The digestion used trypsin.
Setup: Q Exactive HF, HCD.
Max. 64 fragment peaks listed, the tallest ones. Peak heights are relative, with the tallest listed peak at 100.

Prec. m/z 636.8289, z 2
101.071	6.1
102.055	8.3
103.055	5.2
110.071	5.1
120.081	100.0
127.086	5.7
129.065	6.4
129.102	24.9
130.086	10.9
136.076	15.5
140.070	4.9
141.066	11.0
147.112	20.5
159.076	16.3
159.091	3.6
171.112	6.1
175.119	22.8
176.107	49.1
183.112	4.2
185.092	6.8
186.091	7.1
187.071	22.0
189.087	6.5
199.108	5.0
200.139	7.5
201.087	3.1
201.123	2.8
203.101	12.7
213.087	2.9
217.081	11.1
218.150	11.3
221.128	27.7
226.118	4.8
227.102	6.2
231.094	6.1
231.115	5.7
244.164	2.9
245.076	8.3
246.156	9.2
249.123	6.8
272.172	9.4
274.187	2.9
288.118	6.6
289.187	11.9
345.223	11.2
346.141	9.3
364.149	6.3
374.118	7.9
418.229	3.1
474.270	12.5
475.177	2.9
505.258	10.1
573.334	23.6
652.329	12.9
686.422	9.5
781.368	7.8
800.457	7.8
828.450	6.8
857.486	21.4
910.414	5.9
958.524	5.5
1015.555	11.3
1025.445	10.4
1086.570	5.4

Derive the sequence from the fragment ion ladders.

A neutral mass of 1271.643 Da follows from the precursor at m/z 636.8289 with charge 2+.

y series read C-terminus first; origin at water plus a proton (19.018):
y1 175.119: +156.101 = R
y2 274.187: +99.068 = V
y3 345.223: +71.036 = A
y4 474.270: +129.047 = E
y5 573.334: +99.064 = V
y6 686.422: +113.088 = L/I
y7 800.457: +114.035 = N
y8 857.486: +57.029 = G
y9 958.524: +101.038 = T
y10 1015.555: +57.031 = G
From the final y ion to the full peptide (MH+): 257.10 = possibly C(+57.02) + P, or E + Q (order not shown)

So far the sequence reads <gap 257.10>GTGNLVEAVR, with masses in place of the unread parts. Any L could be I.

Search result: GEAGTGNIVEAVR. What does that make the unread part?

257.10: GEA, 257.101 by calculation
Peptide mass: 1271.647 Da (calculated).

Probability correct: 0.99
Annotation: immonium E at 102.055; a2+ at 159.076; y1+ at 175.119; b2+ at 187.071; y2+ at 274.187; y3+ at 345.223; y4+ at 474.270; y5+ at 573.334; y6+ at 686.422; b9-H2O+ at 781.368; y7+ at 800.457; y8+ at 857.486; b10-H2O+ at 910.414; y9+ at 958.524; y10+ at 1015.555; y11+ at 1086.570